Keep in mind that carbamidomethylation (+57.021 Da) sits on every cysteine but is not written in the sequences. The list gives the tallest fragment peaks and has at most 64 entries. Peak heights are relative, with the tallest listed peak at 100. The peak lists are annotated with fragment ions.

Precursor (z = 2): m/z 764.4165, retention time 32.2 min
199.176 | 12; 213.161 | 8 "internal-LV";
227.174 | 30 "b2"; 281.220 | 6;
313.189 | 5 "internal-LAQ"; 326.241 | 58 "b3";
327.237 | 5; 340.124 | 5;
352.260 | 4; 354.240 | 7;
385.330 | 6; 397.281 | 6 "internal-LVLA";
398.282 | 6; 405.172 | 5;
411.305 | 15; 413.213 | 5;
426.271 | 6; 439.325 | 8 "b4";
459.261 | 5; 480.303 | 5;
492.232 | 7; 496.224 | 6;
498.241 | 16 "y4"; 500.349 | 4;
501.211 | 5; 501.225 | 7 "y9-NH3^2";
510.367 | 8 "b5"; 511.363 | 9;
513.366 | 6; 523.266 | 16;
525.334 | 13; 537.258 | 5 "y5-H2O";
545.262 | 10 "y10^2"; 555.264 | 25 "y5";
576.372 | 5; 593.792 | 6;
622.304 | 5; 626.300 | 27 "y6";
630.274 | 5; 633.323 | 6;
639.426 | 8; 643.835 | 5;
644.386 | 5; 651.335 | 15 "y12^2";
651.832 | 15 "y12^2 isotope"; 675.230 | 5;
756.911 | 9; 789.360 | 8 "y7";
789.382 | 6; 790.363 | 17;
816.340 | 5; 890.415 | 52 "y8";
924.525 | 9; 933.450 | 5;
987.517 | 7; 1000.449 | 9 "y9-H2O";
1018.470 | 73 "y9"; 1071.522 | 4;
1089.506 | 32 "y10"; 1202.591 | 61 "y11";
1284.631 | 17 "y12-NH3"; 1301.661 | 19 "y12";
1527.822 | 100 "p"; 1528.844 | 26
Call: LLVLAQTYAGHADR (confidence 99%)
Mass error: -1.4 ppm
Explained intensity: 68%
Bonds covered: 9 of 13
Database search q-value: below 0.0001
From protein: Uncharacterized protein (CCNA_01260, A0A0H3C639)
Position in protein: 186-199
Taxon: Caulobacter vibrioides
Precursor neutral mass: 1526.818 Da
Order not shown by the fragments: H11-R14

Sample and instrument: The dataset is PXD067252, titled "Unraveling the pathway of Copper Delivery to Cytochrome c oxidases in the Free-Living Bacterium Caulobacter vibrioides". This one is from Caulobacter vibrioides NA1000. Experimental condition: strain: NA1000; material: whole cells. enzyme=trypsin. MS instrument: timsTOF Pro.